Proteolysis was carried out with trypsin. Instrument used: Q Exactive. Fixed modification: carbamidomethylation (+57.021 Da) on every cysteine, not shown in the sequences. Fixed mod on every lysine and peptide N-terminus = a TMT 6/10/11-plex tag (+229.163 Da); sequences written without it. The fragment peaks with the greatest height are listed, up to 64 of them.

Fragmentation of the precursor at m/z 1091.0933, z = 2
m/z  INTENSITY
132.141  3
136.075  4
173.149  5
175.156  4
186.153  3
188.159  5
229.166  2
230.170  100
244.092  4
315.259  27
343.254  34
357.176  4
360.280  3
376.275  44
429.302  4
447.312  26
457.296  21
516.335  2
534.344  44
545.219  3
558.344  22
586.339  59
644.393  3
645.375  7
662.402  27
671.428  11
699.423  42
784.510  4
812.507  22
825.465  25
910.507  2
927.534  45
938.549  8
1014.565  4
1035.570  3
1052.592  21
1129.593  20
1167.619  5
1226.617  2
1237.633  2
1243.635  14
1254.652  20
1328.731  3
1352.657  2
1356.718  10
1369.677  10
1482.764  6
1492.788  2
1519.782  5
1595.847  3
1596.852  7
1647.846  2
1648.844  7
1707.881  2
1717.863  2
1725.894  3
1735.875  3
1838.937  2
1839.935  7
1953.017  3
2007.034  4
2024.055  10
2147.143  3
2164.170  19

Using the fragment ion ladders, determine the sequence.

The precursor at m/z 1091.0933, charge 2+, has a neutral mass of 2180.172 Da.

y ions in order from the C-terminus, measured from water plus a proton (19.018):
y1 376.275: +357.257 = K(+229.16)
y2 447.312: +71.037 = A
y3 534.344: +87.032 = S
y4 662.402: +128.058 = Q
y5 825.465: +163.063 = Y
y6 938.549: +113.084 = L/I
y7 1052.592: +114.043 = N
y8 1167.619: +115.027 = D
y9 1254.652: +87.033 = S
y10 1369.677: +115.025 = D
y11 1482.764: +113.087 = L/I
y12 1595.847: +113.083 = L/I
y14 1838.937: +243.090 = a gap (could be D + Q, or E + N, or G + W, in either order)
Remainder from the last y ion to MH+: 342.24 = L/I with the terminal +229.16

Starting from a proton (1.007), the b series reads from the N-terminus:
b1 343.254: +342.247 = L/I with the terminal +229.16
b2 457.296: +114.042 = N
b3 586.339: +129.043 = E
b4 699.423: +113.084 = L/I
b5 812.507: +113.084 = L/I
b6 927.534: +115.027 = D
b7 1014.565: +87.031 = S
b8 1129.593: +115.028 = D
b9 1243.635: +114.042 = N
b10 1356.718: +113.083 = L/I
b11 1519.782: +163.064 = Y
b12 1647.846: +128.064 = Q
From the last b ion to the whole peptide (MH+, less water): 515.32 = a gap (residues unknown)

Matched to INELLDSDNLYQSAK, 2180.173 Da calc. Telling L from I takes more than these masses.

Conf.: 0.99
Matched peaks:
376.275 y1
447.312 y2
534.344 y3
662.402 y4
825.465 y5
938.549 y6
1052.592 y7
1167.619 y8
1254.652 y9
1369.677 y10
1482.764 y11
1595.847 y12
1838.937 y14
343.254 b1
457.296 b2
586.339 b3
699.423 b4
812.507 b5
927.534 b6
1014.565 b7
1129.593 b8
1243.635 b9
1356.718 b10
1519.782 b11
1647.846 b12
516.335 y3-18
644.393 y4-18
645.375 y4-17
1035.570 y7-17
1237.633 y9-17
1352.657 y10-17
910.507 b6-17
1226.617 b9-17
315.259 a1
429.302 a2
558.344 a3
671.428 a4
784.510 a5
1328.731 a10
244.092 internal NE
357.176 internal NEL
136.075 imm. Y
230.170 tag ion